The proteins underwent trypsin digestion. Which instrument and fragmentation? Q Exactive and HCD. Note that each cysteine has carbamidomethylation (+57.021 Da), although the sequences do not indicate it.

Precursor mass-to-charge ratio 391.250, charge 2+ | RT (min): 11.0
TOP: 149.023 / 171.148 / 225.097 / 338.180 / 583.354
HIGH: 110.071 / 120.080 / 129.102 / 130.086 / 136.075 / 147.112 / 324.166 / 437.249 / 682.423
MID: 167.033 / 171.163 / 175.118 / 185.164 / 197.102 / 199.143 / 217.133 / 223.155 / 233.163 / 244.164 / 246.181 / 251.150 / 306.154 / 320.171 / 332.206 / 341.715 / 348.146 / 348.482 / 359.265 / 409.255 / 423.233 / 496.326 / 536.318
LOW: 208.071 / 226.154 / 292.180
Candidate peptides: {"VVSHLVK": "99%"}
Mods: none | Elemental formula: C36H64N10O9 | Calculated mass: 780.4858 Da | Share of listed intensity explained: 71% | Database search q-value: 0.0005 | Observed mass: 780.485 Da
Matched peaks:
110.07 → imm. H
129.10 → y_1-H2O
130.09 → y_1-NH3
147.11 → y_1
171.15 → a_2
197.10 → SH-CO internal
199.14 → b_2
223.16 → HL-CO internal
225.10 → SH internal
246.18 → y_2
251.15 → HL internal
292.18 → y_5++
306.15 → VSH-H2O internal
320.17 → SHL-H2O internal
324.17 → VSH internal
338.18 → SHL internal
341.72 → y_6++
359.27 → y_3
423.23 → b_4
437.25 → VSHL internal
496.33 → y_4
536.32 → b_5
583.35 → y_5
682.42 → y_6